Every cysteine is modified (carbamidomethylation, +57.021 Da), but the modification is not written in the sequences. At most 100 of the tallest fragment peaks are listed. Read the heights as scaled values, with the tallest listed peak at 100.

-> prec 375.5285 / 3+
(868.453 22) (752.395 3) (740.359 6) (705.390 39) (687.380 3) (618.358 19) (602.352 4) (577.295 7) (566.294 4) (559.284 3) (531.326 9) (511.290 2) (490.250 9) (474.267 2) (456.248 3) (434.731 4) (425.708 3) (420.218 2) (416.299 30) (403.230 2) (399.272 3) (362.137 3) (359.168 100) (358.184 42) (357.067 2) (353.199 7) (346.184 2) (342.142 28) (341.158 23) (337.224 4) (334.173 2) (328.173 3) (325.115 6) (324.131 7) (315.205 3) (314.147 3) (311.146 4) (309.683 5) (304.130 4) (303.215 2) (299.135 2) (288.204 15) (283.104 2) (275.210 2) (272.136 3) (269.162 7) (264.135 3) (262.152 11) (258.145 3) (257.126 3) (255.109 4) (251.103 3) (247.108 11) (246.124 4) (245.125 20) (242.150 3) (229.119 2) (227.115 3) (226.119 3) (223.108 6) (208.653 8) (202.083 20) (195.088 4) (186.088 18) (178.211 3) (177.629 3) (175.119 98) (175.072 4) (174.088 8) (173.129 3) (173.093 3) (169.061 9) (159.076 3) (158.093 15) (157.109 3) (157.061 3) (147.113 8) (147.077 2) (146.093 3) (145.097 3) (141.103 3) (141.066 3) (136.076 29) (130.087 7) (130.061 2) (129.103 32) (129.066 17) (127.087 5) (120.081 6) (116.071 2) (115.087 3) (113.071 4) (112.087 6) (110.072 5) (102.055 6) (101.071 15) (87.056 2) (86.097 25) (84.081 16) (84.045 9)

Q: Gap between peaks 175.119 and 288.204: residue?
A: Gap: 113.085 | Match: leucine or isoleucine (L/I) | Residue mass: 113.084

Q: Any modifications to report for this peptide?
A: Yes. Modification(s): acetylation on the N-terminus and phosphorylation on S1.

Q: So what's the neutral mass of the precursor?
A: First m/z − 1.00728, then × 3: 1123.564 Da.

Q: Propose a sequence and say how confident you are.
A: [+42.0106]-S[+79.9663]LALSDKIR
Assignment confidence: secure, 98%
Other candidates: none in contention

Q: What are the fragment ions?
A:
y1	175.119
y2	288.204
y3	416.299
y3^2+	208.653
y4	531.326
y5	618.358
y5^2+	309.683
y1-18	157.109
y1-17	158.093
y3-17	399.272
Imm-K-17	84.081
Imm-L/I	86.097
Imm-R-17	112.087

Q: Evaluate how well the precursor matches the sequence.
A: The expected m/z is 375.5286, making the error -0.2 ppm.

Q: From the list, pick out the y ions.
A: y1, y2, y3, y4 and y5.

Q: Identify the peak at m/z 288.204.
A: Ion y2 is the peak at m/z 288.204: the last 2 residues (IR), charge 1+.